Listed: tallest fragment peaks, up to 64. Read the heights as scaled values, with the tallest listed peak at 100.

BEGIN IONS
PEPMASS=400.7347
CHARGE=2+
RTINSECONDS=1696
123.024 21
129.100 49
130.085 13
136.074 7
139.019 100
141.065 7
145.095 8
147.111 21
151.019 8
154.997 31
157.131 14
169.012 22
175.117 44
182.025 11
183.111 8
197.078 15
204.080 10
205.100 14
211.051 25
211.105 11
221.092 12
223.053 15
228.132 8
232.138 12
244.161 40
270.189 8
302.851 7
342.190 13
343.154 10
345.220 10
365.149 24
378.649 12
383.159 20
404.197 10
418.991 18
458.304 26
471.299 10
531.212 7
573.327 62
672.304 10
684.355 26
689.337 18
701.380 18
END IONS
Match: VQDLLGR (99%)
Mods: none
Formula: C34H61N11O11
Intensity explained: 29%
Observed mass: 799.455 Da
Ions assigned:
175.117  y(1)
211.105  b(2)-NH3
228.132  b(2)
232.138  y(2)
342.190  y(6)-H2O++
343.154  b(3)
345.220  y(3)
458.304  y(4)
573.327  y(5)
684.355  y(6)-NH3
701.380  y(6)

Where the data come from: The sample under study is from Arabidopsis thaliana. The enzyme used for digestion was trypsin. Precursors were fragmented using HCD; instrument: Orbitrap Exploris 480.